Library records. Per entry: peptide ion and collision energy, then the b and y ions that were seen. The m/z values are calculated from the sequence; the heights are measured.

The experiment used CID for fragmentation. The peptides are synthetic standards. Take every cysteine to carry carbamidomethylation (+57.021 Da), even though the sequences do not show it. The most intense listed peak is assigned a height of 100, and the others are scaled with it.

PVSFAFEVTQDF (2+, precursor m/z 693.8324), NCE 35
```
281.113 ... 14 <y2>
284.160 ... 5 <b3>
409.172 ... 5 <y3>
431.229 ... 5 <b4>
502.266 ... 8 <b5>
510.219 ... 62 <y4>
609.288 ... 49 <y5>
649.334 ... 100 <b6>
738.330 ... 81 <y6>
778.377 ... 43 <b7>
877.445 ... 76 <b8>
885.399 ... 8 <y7>
956.436 ... 8 <y8>
978.493 ... 14 <b9>
1103.504 ... 5 <y9>
1106.552 ... 43 <b10>
1221.579 ... 16 <b11>
```

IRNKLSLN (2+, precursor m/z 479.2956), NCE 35
```
246.145 ... 10 <y2>
270.192 ... 10 <b2>
313.211 ... 10 <b5(2+)>
333.177 ... 6 <y3>
356.727 ... 16 <b6(2+)>
384.235 ... 6 <b3>
413.269 ... 100 <b7(2+)>
422.754 ... 42 <y7(2+)>
446.261 ... 6 <y4>
512.330 ... 23 <b4>
625.414 ... 48 <b5>
688.399 ... 10 <y6>
712.446 ... 19 <b6>
825.531 ... 16 <b7>
```

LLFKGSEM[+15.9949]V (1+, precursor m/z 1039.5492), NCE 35
```
374.244 ... 7 <b3>
502.339 ... 14 <b4>
538.218 ... 4 <y5>
559.360 ... 16 <b5>
646.392 ... 19 <b6>
666.313 ... 46 <y6>
775.435 ... 100 <b7>
813.381 ... 95 <y7>
922.470 ... 59 <b8>
926.465 ... 8 <y8>
```

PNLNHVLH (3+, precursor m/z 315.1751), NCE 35
```
156.077 ... 37 <y1>
184.618 ... 5 <y3(2+)>
212.103 ... 22 <b2>
253.148 ... 23 <y4(2+)>
269.161 ... 28 <y2>
288.648 ... 29 <b5(2+)>
325.187 ... 7 <b3>
338.182 ... 18 <b6(2+)>
366.711 ... 63 <y6(2+)>
368.229 ... 40 <y3>
394.724 ... 9 <b7(2+)>
423.733 ... 100 <y7(2+)>
439.230 ... 12 <b4>
505.288 ... 9 <y4>
576.289 ... 10 <b5>
619.331 ... 6 <y5>
```

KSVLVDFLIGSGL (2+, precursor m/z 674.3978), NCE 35
```
276.155 ... 5 <y3>
315.203 ... 30 <b3>
333.177 ... 22 <y4>
428.287 ... 14 <b4>
446.261 ... 27 <y5>
508.313 ... 4 <b9(2+)>
527.355 ... 63 <b5>
536.824 ... 6 <b10(2+)>
559.345 ... 19 <y6>
580.340 ... 21 <b11(2+)>
608.850 ... 15 <b12(2+)>
642.382 ... 14 <b6>
706.413 ... 10 <y7>
789.451 ... 16 <b7>
821.440 ... 43 <y8>
902.535 ... 46 <b8>
920.509 ... 9 <y9>
1015.619 ... 100 <b9>
1033.593 ... 6 <y10>
1072.640 ... 17 <b10>
1132.661 ... 1 <y11>
1159.672 ... 17 <b11>
1216.694 ... 5 <b12>
```

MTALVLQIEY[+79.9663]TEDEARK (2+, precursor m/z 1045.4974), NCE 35
```
303.214 ... 2 <y2>
304.133 ... 2 <b3>
374.251 ... 14 <y3>
417.217 ... 10 <b4>
503.294 ... 42 <y4>
516.285 ... 20 <b5>
546.224 ... 6 <y8(2+)>
610.745 ... 1 <y9(2+)>
618.321 ... 19 <y5>
629.369 ... 17 <b6>
667.287 ... 6 <y10(2+)>
731.317 ... 5 <y11(2+)>
747.363 ... 24 <y6>
757.428 ... 23 <b7>
787.859 ... 36 <y12(2+)>
837.393 ... 34 <y13(2+)>
848.411 ... 49 <y7>
870.512 ... 36 <b8>
893.935 ... 23 <y14(2+)>
929.453 ... 34 <y15(2+)>
972.445 ... 20 <b16(2+)>
979.977 ... 11 <y16(2+)>
999.554 ... 37 <b9>
1091.441 ... 61 <y8>
1220.483 ... 90 <y9>
1242.584 ... 22 <b10>
1333.567 ... 100 <y10>
1343.632 ... 7 <b11>
1461.626 ... 26 <y11>
1472.674 ... 6 <b12>
1574.710 ... 81 <y12>
1587.701 ... 29 <b13>
1673.778 ... 14 <y13>
1716.744 ... 7 <b14>
1787.781 ... 2 <b15>
1943.882 ... 2 <b16>
```

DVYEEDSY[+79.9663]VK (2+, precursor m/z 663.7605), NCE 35
```
215.103 ... 6 <b2>
246.181 ... 3 <y2>
378.166 ... 7 <b3>
489.211 ... 8 <y3>
507.209 ... 10 <b4>
556.713 ... 100 <y8(2+)>
576.243 ... 6 <y4>
606.247 ... 3 <y9(2+)>
636.251 ... 10 <b5>
691.270 ... 15 <y5>
751.278 ... 3 <b6>
820.312 ... 24 <y6>
838.310 ... 5 <b7>
949.355 ... 23 <y7>
1081.340 ... 4 <b8>
1112.418 ... 42 <y8>
1180.408 ... 7 <b9>
```